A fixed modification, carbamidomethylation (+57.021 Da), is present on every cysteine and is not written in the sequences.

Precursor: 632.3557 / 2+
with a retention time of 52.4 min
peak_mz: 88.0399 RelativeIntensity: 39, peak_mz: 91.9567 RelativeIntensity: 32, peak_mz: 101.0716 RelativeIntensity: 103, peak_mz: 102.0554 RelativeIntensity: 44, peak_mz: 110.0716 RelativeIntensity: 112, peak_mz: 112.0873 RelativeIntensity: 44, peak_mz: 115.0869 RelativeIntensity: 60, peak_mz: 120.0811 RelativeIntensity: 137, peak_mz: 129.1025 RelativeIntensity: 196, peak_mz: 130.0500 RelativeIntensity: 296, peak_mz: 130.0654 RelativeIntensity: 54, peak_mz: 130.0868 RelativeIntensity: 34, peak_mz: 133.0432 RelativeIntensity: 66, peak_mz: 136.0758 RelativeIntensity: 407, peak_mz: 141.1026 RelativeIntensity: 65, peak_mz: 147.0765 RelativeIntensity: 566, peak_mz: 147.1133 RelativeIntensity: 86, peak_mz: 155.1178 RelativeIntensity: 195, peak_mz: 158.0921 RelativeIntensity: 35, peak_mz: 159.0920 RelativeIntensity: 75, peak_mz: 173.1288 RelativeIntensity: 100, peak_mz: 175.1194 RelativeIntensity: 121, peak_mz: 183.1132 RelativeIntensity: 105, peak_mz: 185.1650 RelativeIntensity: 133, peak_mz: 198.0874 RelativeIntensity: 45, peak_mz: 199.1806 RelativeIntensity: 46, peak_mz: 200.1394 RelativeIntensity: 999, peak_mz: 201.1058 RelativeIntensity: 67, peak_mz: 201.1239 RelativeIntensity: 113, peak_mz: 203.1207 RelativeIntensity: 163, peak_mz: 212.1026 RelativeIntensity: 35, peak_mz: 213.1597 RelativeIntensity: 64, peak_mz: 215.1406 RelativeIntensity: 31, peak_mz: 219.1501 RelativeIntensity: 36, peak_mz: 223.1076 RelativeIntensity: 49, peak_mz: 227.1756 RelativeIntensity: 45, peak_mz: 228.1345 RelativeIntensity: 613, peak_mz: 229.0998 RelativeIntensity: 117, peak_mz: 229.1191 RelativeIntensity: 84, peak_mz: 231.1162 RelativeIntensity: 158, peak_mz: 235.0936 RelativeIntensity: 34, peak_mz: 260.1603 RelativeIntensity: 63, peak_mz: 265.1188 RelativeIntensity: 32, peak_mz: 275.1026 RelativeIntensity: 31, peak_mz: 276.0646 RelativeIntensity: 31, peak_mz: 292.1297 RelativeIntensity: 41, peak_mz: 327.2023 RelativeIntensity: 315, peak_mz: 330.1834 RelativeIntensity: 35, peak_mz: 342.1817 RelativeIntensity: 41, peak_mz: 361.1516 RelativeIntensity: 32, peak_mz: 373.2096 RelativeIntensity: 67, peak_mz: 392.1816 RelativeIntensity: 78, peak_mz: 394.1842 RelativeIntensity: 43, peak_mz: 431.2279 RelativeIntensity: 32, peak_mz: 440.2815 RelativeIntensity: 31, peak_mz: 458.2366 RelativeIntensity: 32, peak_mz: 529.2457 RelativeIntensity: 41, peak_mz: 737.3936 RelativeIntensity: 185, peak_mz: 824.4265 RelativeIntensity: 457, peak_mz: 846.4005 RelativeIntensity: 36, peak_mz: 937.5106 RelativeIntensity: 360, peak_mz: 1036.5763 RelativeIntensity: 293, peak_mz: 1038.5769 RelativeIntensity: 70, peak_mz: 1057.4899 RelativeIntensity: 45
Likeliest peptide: NIVLSGGSTLFR
Estimated confidence: good
Modified residues: none
Calculated monoisotopic mass: 1262.6983 Da
Precursor mass error: -1.1 ppm
From protein: Actin-related protein 3 (RRG08_008804, A0AAE0Z9E2)
Order not shown by the fragments: N1-I2, G6-F11
Peak identities:
* 175.1194 = y1
* 737.3936 = y7
* 824.4265 = y8
* 937.5106 = y9
* 1036.5763 = y10
* 228.1345 = b2
* 327.2023 = b3
* 158.0921 = y1-NH3
* 200.1394 = a2
* 173.1288 = int LS-CO
* 183.1132 = int LS-H2O
* 185.1650 = int IV-CO
* 201.1239 = int LS
* 213.1597 = int IV
* 215.1406 = int TL
* 112.0873 = immonium R-NH3
* 120.0811 = immonium F

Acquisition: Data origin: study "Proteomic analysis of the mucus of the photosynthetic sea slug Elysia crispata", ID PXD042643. The sample material stems from Elysia crispata. Peptides were generated by digestion with trypsin. MS2 spectra: HCD, acquired on Q Exactive.